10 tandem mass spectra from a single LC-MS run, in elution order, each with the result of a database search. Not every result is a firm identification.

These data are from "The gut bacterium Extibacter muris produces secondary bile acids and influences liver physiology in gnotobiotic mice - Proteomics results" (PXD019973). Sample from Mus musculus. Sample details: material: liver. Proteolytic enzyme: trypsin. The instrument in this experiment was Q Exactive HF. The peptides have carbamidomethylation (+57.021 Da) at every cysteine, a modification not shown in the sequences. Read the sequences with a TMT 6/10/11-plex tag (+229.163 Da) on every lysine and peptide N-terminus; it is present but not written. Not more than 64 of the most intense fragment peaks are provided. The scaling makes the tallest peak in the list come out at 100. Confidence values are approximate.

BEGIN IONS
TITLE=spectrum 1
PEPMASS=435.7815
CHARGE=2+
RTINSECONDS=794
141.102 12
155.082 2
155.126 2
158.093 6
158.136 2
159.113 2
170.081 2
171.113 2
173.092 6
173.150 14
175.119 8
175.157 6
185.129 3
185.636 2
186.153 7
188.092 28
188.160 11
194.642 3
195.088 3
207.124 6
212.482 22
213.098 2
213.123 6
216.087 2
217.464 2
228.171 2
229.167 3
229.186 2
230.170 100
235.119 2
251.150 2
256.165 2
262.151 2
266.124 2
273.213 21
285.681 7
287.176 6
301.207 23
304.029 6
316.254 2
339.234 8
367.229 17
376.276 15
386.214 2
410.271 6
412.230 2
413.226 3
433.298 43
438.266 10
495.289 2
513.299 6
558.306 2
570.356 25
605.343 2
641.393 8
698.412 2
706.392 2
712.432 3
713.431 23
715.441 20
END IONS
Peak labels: no ion series assigned
Possible sequences: none found

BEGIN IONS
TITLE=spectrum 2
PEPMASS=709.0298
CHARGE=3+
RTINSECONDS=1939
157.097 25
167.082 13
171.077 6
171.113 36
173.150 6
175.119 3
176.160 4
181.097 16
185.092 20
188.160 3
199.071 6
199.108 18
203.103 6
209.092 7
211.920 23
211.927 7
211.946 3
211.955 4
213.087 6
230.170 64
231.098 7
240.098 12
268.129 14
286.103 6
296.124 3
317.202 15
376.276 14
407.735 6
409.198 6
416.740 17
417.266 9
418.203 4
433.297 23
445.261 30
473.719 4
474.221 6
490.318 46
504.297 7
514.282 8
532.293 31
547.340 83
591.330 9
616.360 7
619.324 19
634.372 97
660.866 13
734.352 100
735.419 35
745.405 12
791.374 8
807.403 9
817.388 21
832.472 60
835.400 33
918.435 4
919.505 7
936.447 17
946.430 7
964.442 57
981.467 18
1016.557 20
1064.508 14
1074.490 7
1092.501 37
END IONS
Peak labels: no ion series assigned
Possible sequences: unknown

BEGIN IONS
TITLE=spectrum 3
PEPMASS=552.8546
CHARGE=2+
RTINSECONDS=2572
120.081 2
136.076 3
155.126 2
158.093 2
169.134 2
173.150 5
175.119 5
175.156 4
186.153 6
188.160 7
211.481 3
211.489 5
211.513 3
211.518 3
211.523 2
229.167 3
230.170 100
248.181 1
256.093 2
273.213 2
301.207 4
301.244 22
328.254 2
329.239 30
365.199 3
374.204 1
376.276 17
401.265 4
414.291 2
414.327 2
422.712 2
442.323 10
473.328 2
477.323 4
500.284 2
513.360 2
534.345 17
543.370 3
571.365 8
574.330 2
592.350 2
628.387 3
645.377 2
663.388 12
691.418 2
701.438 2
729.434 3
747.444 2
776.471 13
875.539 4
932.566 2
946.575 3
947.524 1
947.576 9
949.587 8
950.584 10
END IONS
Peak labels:
y1 +R	175.12
y4 +VFI	534.35
y5 +E	663.39
y6 +I	776.47
b1 +V	329.24
b2 +I	442.32
b3 +E	571.37
y1-17	158.09
y5-18	645.38
a1	301.24
a2	414.33
a3	543.37
Imm-F	120.08
tag ion	230.17
Possible sequences:
#1 VIEVFIR (prob. 45%)

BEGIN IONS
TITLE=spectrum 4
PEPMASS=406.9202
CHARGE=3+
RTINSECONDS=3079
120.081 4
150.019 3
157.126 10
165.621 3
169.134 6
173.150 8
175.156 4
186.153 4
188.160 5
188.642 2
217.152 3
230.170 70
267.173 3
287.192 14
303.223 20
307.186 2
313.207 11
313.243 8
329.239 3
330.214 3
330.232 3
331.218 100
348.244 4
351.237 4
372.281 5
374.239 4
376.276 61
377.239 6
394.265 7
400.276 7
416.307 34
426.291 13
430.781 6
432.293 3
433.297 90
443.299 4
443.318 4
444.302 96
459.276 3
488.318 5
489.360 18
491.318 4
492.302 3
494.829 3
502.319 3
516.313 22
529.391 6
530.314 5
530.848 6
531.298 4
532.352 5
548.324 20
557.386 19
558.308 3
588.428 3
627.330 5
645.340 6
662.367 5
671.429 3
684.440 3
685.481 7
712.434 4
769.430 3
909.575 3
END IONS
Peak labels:
y1 +K	376.28
y1^2	188.64
y2 +G	433.30
y2^2	217.15
y3 +D	548.32
b1 +G	287.19
b2 +L	400.28
b5 +SLA	671.43
y3-18	530.31
y3-17	531.30
a2	372.28
tag ion	230.17
Possible sequences:
#1 GLSLADGK (prob. 45%)

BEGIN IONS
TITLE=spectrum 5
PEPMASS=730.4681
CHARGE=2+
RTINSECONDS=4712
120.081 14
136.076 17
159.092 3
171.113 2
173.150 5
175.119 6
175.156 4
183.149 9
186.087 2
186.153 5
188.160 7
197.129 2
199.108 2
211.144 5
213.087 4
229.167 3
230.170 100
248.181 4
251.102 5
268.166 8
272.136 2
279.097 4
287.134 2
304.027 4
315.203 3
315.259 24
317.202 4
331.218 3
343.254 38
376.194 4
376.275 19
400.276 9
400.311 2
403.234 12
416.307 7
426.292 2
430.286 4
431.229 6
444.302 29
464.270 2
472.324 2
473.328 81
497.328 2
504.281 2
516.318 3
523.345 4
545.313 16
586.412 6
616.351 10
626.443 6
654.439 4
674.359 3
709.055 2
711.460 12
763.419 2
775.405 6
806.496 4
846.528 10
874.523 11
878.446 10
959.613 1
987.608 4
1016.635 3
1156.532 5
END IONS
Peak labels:
y1 +K	376.28
y2 +P	473.33
y3 +I	586.41
y5 +GY	806.50
y7 +PI	1016.64
b1 +L	343.25
b2 +T	444.30
b4 +PI	654.44
b5 +G	711.46
b6 +Y	874.52
b7 +I	987.61
b2-18	426.29
b3-18	523.35
a1	315.26
a2	416.31
a4	626.44
a6	846.53
a7	959.61
internal IG	171.11
internal PI-28	183.15
internal TP	199.11
internal PI	211.14
internal PIG	268.17
internal PIGY	431.23
Imm-Y	136.08
tag ion	230.17
Possible sequences:
#1 LTPIGYIPK (prob. 99%)

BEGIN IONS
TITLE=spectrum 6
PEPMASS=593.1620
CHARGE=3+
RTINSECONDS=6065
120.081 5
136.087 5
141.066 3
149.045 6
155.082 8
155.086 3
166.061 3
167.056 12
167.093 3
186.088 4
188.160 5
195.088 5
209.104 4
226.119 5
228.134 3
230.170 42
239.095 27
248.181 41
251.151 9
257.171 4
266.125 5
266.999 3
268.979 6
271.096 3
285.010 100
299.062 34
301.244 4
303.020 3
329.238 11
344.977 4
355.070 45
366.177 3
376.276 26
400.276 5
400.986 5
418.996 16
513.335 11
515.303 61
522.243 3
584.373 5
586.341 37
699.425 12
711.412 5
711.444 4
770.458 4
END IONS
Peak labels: no ion series assigned
Possible sequences: none found

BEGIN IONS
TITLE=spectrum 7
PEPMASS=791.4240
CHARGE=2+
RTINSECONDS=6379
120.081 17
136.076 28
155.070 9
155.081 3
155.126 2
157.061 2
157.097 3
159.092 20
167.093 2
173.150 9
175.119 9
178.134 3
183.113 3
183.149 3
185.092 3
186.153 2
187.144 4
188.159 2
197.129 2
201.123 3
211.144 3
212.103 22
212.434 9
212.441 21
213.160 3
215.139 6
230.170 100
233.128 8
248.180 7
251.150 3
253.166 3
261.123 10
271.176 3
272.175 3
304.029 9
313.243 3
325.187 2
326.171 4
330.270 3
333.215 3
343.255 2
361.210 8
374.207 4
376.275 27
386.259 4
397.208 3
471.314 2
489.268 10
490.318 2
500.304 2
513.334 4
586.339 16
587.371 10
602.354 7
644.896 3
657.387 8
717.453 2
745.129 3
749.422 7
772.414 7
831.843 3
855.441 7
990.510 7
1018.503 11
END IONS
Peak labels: no ion series assigned
Possible sequences: unknown

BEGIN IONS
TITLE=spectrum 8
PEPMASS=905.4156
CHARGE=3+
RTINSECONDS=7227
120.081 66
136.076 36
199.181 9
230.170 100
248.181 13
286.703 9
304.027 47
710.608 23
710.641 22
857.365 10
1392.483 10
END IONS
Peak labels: no ion series assigned
Possible sequences: none found

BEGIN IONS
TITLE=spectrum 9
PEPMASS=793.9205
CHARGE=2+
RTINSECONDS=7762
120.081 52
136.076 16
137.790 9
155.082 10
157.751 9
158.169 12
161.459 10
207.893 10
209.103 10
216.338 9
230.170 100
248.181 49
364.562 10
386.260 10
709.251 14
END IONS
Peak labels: no ion series assigned
Possible sequences: no peptide assigned

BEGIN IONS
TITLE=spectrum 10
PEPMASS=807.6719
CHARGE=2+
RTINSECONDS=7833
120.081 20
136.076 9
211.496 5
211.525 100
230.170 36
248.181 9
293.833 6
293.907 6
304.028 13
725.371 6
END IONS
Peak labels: no ion series assigned
Possible sequences: no peptide assigned